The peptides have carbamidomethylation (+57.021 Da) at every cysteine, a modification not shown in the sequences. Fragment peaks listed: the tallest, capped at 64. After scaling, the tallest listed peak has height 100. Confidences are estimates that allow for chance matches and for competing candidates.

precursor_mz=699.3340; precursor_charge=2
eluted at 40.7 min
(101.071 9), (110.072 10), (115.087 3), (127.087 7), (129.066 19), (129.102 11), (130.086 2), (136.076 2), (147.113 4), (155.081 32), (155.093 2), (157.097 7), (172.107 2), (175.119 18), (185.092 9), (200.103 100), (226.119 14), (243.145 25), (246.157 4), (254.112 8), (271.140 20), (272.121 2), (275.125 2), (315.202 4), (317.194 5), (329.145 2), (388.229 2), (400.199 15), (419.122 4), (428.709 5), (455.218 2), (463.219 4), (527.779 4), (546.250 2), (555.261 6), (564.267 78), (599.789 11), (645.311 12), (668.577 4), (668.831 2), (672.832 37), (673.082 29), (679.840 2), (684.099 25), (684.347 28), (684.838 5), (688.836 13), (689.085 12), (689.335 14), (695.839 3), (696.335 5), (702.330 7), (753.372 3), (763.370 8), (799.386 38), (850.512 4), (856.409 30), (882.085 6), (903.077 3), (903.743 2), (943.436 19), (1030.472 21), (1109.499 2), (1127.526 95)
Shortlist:
1. GAAAPSSGPGPCAAAR, near certain, 99%
Modified residues: only the fixed ones; Chemical formula: C56H92N20O20S; Monoisotopic mass: 1396.6517 Da; Precursor error: +1.2 ppm; Intensity explained: 69%; Taxon: Homo sapiens
Annotated peaks: a2 101.071, internal GP-CO 127.087, b2 129.066, internal GP 155.081, internal PS-CO 157.097, a3 172.107, y1 175.119, internal PS 185.092, b3 200.103, a4 243.145, y2 246.157, b4 271.140, y3 317.194, internal PSSG 329.145, y4 388.229, y8^2 400.199, y9^2 428.709, b6 455.218, y10-H2O^2 463.219, y12-H2O^2 555.261, y12^2 564.267, y13^2 599.789, y6 645.311, b9 696.335, y7 702.330, y8 799.386, y9 856.409, y10 943.436, y11 1030.472, y12-H2O 1109.499, y12 1127.526

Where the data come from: Source organism: Homo sapiens. Sample details: material: peripheral blood mononuclear cell nuclear extract; treatment: none (nuclear proteome); extract: nuclear extract, FASP digest; method: label-free, SAX fractionation; fraction: SAX pH 11. Spectra were acquired by HCD fragmentation.